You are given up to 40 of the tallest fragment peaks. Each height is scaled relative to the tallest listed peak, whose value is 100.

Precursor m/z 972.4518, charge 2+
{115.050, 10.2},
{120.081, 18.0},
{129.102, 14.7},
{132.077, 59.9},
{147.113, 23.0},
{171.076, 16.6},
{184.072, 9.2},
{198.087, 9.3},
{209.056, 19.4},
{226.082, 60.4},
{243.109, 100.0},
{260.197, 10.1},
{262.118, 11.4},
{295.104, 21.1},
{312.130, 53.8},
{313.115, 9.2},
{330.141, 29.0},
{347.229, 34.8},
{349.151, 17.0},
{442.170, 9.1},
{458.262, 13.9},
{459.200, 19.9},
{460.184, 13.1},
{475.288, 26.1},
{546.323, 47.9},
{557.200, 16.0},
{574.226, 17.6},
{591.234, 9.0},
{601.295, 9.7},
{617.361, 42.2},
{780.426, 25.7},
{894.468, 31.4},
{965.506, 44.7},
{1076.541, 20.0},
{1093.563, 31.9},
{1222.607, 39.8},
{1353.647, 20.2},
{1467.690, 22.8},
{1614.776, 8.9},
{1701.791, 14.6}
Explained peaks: y1 +K 147.113, y2 +L 260.197, y3 +S 347.229, y4 +Q 475.288, y5 +A 546.323, y6 +A 617.361, y7 +Y 780.426, y8 +N 894.468, y9 +A 965.506, y10 +Q 1093.563, y11 +E 1222.607, y12 +M 1353.647, y13 +N 1467.690, y15 +SF 1701.791, b2 +NQ 243.109, b3 +S 330.141, y1-H2O 129.102, y4-NH3 458.262, y10-NH3 1076.541, b2-NH3 226.082, b3-H2O 312.130, b3-NH3 313.115, b4-H2O 459.200, b4-NH3 460.184, b5-NH3 574.226, internal FN 262.118, internal SFN 349.151, Imm-F 120.081
Top hit: NQSFNMEQANYAAQSLK
Confidence: confident
Molecular formula: C82H126N24O29S | Precursor mass error: +2.4 ppm | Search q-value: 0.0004 | Protein: Charged multivesicular body protein 5 (Vps60, Q9VVI9) | Organism: Drosophila melanogaster | Observed mass: 1942.889 Da | Stretches of unproven order: N1-Q2

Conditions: The sample was prepared from Drosophila melanogaster. The sample: strain: w1118; material: ovary; genotype: wild type (control); time: 3-5 days old; treatment: Nxf3 immunoprecipitation; extract: anti-Nxf3 immunoprecipitate, on-bead trypsin digest. The protein sample was treated with trypsin for digestion. Spectra from Q Exactive HF, fragmentation method HCD.